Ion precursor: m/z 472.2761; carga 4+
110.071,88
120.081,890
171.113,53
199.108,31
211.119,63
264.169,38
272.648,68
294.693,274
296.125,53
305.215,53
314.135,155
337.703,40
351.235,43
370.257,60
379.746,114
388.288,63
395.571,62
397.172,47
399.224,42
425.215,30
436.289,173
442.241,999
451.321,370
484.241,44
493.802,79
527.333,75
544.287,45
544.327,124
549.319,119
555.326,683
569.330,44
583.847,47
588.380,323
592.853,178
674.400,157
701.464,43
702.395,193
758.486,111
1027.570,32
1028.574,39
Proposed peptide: ARVDLFPTDIGLHK[TMTpro]
Estimated confidence: 99%
Competing matches: nothing close
Modified residues: a TMTpro tag on K14
Molecular formula: C80[13C]7H141N21[15N]2O23
Monoisotopic mass: 1885.0746 Da
Explained intensity: 90%
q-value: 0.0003
Marked peaks:
imm. H	110.071
imm. F	120.081
IG internal	171.113
PT internal	199.108
b2-NH3	211.119
y2^2	294.693
PTD-H2O internal	296.125
intact tag	305.215
PTD internal	314.135
y3^2	351.235
y4^2	379.746
y8^3	395.571
DIGL internal	399.224
b4-NH3	425.215
y5^2	436.289
b4	442.241
y1	451.321
PTDIG internal	484.241
y6^2	493.802
a5	527.333
y7^2	544.327
b5	555.326
y8-H2O^2	583.847
y2	588.380
y8^2	592.853
a6	674.400
y3	701.464
b6	702.395
y4	758.486

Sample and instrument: Sample organism: Mus musculus. The sample: material: heart. The digest was prepared with trypsin. Fragment spectra were generated by HCD and measured on Orbitrap Fusion Lumos.